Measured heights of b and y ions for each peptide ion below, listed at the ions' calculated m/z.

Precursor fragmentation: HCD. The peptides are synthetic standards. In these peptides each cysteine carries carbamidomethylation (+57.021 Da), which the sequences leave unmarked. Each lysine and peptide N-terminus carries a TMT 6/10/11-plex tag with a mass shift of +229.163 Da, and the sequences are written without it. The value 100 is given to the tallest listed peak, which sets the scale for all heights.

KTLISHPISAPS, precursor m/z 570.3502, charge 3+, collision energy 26
106.050 = 3 "y1"
203.103 = 53 "y2"
274.140 = 5 "y3"
294.218 = 2 "b1(2+)"
401.284 = 1 "b3(2+)"
457.826 = 3 "b4(2+)"
501.342 = 7 "b5(2+)"
569.871 = 100 "b6(2+)"
618.397 = 3 "b7(2+)"
674.939 = 14 "b8(2+)"
718.456 = 11 "b9(2+)"
753.974 = 17 "b10(2+)"
1001.676 = 2 "b5"
1138.735 = 2 "b6"

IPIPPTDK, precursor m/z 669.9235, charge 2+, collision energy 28
343.254 = 100 "b1"
376.276 = 17 "y1"
393.732 = 23 "y5(2+)"
440.307 = 2 "b2"
498.800 = 4 "y7(2+)"
553.391 = 21 "b3"
689.403 = 3 "y4"
786.456 = 36 "y5"
899.540 = 1 "y6"
963.571 = 4 "b7"
996.593 = 48 "y7"

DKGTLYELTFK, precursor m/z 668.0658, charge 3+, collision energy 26
345.197 = 16 "b1"
351.731 = 3 "b2(2+)"
376.276 = 26 "y1"
430.766 = 13 "b4(2+)"
487.308 = 37 "b5(2+)"
523.344 = 47 "y2"
568.839 = 42 "b6(2+)"
624.392 = 74 "y3"
633.361 = 100 "b7(2+)"
689.903 = 79 "b8(2+)"
737.476 = 34 "y4"
740.427 = 45 "b9(2+)"
813.961 = 8 "b10(2+)"
829.500 = 16 "y10(2+)"
866.518 = 21 "y5"
973.608 = 3 "b5"
1029.582 = 13 "y6"
1142.666 = 3 "y7"
1265.714 = 3 "b7"

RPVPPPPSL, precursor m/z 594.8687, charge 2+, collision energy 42
219.134 = 1 "y2"
316.187 = 6 "y3"
340.226 = 54 "b4(2+)"
386.271 = 6 "b1"
388.753 = 100 "b5(2+)"
413.239 = 15 "y4"
437.279 = 28 "b6(2+)"
483.324 = 2 "b2"
485.805 = 3 "b7(2+)"
510.292 = 4 "y5"
529.321 = 2 "b8(2+)"
582.393 = 5 "b3"
607.345 = 3 "y6"
679.445 = 1 "b4"

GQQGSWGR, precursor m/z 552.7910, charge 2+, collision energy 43
175.119 = 100 "y1"
232.140 = 13 "y2"
287.192 = 18 "b1"
415.250 = 33 "b2"
543.309 = 23 "b3"
562.273 = 15 "y5"
600.330 = 32 "b4"
687.362 = 69 "b5"
690.332 = 10 "y6"

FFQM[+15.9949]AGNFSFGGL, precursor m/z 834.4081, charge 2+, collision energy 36
132.102 = 23 "y1"
189.123 = 25 "y2"
246.145 = 23 "y3"
377.239 = 30 "b1"
393.213 = 12 "y4"
524.307 = 38 "b2"
652.366 = 100 "b3"
799.401 = 61 "b4"
870.438 = 34 "b5"
927.460 = 21 "b6"
1041.503 = 49 "b7"
1188.571 = 9 "b8"
1275.603 = 7 "b9"

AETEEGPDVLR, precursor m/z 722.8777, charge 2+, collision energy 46
175.119 = 100 "y1"
288.203 = 13 "y2"
301.207 = 30 "b1"
387.271 = 66 "y3"
430.250 = 37 "b2"
502.298 = 2 "y4"
531.298 = 21 "b3"
599.351 = 4 "y5"
656.373 = 22 "y6"
660.340 = 32 "b4"
785.415 = 5 "y7"
789.383 = 18 "b5"
846.404 = 17 "b6"
914.458 = 2 "y8"
1015.505 = 4 "y9"
1058.484 = 14 "b8"
1144.548 = 1 "y10"

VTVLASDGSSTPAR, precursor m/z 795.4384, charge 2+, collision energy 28
175.119 = 16 "y1"
329.239 = 59 "b1"
343.209 = 11 "y3"
430.286 = 28 "b2"
444.257 = 4 "y4"
529.355 = 33 "b3"
531.289 = 3 "y5"
631.323 = 3 "y13(2+)"
642.439 = 28 "b4"
675.342 = 100 "y7"
713.476 = 24 "b5"
790.369 = 9 "y8"
800.508 = 6 "b6"
877.401 = 16 "y9"
915.535 = 53 "b7"
948.438 = 26 "y10"
1059.588 = 4 "b9"
1061.522 = 30 "y11"
1160.591 = 9 "y12"
1247.668 = 9 "b11"
1261.638 = 38 "y13"
1415.758 = 4 "b13"

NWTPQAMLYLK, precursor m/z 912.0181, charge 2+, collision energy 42
344.213 = 100 "b1"
376.276 = 45 "y1"
489.360 = 27 "y2"
530.292 = 48 "b2"
631.340 = 40 "b3"
652.423 = 24 "y3"
765.507 = 11 "y4"
856.451 = 9 "b5"
896.548 = 7 "y5"
927.489 = 10 "b6"
967.585 = 5 "y6"
1058.529 = 5 "b7"
1095.643 = 1 "y7"
1171.613 = 3 "b8"
1192.696 = 8 "y8"

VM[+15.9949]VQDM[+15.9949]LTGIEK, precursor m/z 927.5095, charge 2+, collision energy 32
329.239 = 88 "b1"
376.276 = 100 "y1"
476.274 = 38 "b2"
505.318 = 64 "y2"
575.342 = 23 "b3"
618.402 = 16 "y3"
675.424 = 76 "y4"
703.401 = 16 "b4"
776.472 = 55 "y5"
818.428 = 51 "b5"
889.556 = 28 "y6"
965.463 = 7 "b6"
1036.591 = 26 "y7"
1078.547 = 5 "b7"
1151.618 = 12 "y8"
1179.595 = 4 "b8"
1236.617 = 3 "b9"
1279.677 = 11 "y9"
1349.701 = 5 "b10"
1378.745 = 6 "y10"
1478.743 = 6 "b11"
1525.780 = 5 "y11"

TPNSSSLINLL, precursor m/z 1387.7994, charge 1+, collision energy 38
331.218 = 100 "b1"
542.314 = 19 "b3"
629.346 = 19 "b4"
716.378 = 31 "b5"
803.410 = 75 "b6"
916.494 = 47 "b7"
1029.578 = 16 "b8"
1143.621 = 18 "b9"
1256.705 = 2 "b10"

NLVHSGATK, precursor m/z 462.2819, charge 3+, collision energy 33
344.213 = 14 "b1"
347.216 = 31 "b4(2+)"
376.276 = 14 "y1"
390.732 = 11 "b5(2+)"
415.240 = 9 "y6(2+)"
419.243 = 5 "b6(2+)"
454.761 = 3 "b7(2+)"
457.297 = 52 "b2"
477.323 = 25 "y2"
548.361 = 13 "y3"
556.366 = 100 "b3"
605.382 = 42 "y4"
692.414 = 57 "y5"
693.424 = 21 "b4"
829.473 = 5 "y6"

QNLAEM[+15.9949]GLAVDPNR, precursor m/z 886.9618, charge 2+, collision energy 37
175.119 = 14 "y1"
358.229 = 10 "b1"
386.215 = 100 "y3"
472.272 = 12 "b2"
501.242 = 1 "y4"
585.356 = 10 "b3"
656.393 = 11 "b4"
671.347 = 1 "y6"
784.431 = 1 "y7"
785.435 = 11 "b5"
841.453 = 3 "y8"
989.492 = 2 "b7"
1387.709 = 1 "b11"